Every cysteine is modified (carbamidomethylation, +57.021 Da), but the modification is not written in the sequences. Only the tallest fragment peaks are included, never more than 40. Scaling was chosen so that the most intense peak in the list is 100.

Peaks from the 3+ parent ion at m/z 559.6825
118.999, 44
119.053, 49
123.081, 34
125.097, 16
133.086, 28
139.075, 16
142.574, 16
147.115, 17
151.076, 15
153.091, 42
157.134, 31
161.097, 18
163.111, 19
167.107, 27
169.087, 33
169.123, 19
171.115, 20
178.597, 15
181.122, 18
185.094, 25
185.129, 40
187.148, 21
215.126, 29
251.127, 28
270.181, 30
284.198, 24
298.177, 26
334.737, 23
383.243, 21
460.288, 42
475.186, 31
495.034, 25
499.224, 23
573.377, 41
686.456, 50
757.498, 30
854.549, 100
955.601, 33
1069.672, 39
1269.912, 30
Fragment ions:
ion	m/z
y4	460.288
y5	573.377
y6	686.456
y7	757.498
y8	854.549
y9	955.601
b2	185.094
b3	298.177
a3	270.181
Call: [Acetyl]-AAITPILTPALLATIR (confidence 99%)
Modified residues: acetylation on the N-terminus | Theoretical neutral mass: 1676.0236 Da | Bond coverage: 8 of 15 | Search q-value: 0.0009 | Protein: Carboxymuconolactone decarboxylase-like domain-containing protein (FUG_LOCUS512004, A0A4E9EKL2) | Organism: Gibberella zeae

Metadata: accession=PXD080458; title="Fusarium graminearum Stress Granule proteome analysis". The origin of the sample is Fusarium graminearum. Experimental condition: extract: stress granule-enriched fraction. The digesting enzyme was trypsin. Acquired on Q Exactive.